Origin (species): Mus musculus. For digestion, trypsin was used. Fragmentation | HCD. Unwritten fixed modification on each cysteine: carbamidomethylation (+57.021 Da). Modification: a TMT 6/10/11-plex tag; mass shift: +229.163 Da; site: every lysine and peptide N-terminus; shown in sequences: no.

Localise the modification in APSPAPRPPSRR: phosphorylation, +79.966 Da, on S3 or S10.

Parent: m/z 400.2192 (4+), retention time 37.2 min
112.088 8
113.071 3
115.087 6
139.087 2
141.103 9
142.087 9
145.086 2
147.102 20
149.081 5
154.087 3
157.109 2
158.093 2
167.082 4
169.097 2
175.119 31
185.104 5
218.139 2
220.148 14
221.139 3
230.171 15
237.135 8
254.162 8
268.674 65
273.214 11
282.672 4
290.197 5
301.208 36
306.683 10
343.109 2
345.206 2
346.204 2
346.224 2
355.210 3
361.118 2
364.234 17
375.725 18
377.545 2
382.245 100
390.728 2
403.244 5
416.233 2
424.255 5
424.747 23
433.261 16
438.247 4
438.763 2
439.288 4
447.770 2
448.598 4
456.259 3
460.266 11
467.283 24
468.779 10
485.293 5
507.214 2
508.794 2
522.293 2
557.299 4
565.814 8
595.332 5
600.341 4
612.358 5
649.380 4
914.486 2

Site assignment: S3 (APS[+79.9663]PAPRPPSRR). A modification at S3 accounts for y5 2+ at 306.683, y7 2+ at 433.261 and y8 2+ at 468.779, whereas one at S10 does not.

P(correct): 99%
Fragment ions:
112.088 → immonium R-NH3
157.109 → y1-H2O
158.093 → y1-NH3
175.119 → y1
230.171 → cleaved tag
273.214 → a1
301.208 → b1
306.683 → y5 2+
345.206 → y9 3+
375.725 → p-H3PO4 4+
424.255 → y7-H2O 2+
424.747 → y7-NH3 2+
433.261 → y7 2+
438.247 → internal RPPS
460.266 → y8-NH3 2+
467.283 → b3-H3PO4
468.779 → y8 2+
508.794 → y9-NH3 2+
595.332 → y5-NH3
600.341 → y11-H3PO4 2+
612.358 → y5